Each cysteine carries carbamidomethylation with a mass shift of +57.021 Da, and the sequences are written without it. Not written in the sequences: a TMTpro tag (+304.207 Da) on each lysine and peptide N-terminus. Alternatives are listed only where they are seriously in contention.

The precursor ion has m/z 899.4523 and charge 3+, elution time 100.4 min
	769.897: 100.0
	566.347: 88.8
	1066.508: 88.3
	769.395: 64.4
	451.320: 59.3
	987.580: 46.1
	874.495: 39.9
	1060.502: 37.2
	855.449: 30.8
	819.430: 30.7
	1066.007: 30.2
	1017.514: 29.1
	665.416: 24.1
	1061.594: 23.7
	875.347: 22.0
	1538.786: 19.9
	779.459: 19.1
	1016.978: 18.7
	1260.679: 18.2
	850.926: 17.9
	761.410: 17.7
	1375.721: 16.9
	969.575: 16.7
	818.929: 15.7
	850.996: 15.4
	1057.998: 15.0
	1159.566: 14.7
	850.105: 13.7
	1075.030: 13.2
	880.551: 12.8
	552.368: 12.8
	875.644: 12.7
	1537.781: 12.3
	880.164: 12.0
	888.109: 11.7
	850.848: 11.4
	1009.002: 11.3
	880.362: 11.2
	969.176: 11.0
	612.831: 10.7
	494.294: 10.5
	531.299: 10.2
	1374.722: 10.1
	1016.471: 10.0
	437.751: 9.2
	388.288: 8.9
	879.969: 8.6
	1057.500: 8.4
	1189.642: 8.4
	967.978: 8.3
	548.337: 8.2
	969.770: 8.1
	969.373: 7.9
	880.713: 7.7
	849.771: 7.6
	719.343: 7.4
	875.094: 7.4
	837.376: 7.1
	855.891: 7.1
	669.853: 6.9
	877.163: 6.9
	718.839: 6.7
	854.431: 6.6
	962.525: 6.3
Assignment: NDNLIISDANYVS(+79.97)NNVDK, 99%
PTMs: phosphorylation on S13 | Precursor mass error: -0.0 ppm | Share of listed intensity explained: 42% | Cleavages seen: 12 of 17 | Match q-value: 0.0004 | Neutral mass: 2695.335 Da
Assigned peaks: 451.320 y1, 566.347 y2, 665.416 y3, 779.459 y4, 1060.502 y6, 1159.566 y7, 718.839 y9++, 761.410 b4, 874.495 b5, 987.580 b6, 1189.642 b8, 1260.679 b9, 1374.722 b10, 1537.781 b11, 548.337 y2-H2O, 962.525 y6-H3PO4, 1061.594 y7-H3PO4, 531.299 y7-H3PO4++, 612.831 y8-H3PO4++, 669.853 y9-H3PO4++, 969.575 b6-H2O, 719.343 y9++ isotope, 1375.721 b10 isotope, 1538.786 b11 isotope

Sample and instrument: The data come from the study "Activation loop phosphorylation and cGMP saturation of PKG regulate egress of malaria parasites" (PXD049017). Biological source: Plasmodium falciparum 3D7. Sample conditions: strain: 3D7; material: schizonts; treatment: compound 2 for 2 h then washout for 15 min; extract: phosphopeptides (SMOAC TiO2 and Fe-NTA), high pH reversed-phase fraction; tmt mix: PKG-GFP control, pkg T695A and pkg T695E lines (rapamycin treated), 3 biological x 2 technical replicates; fraction: 4. Proteolytic enzyme: trypsin. Spectra were recorded on Orbitrap Eclipse using CID fragmentation.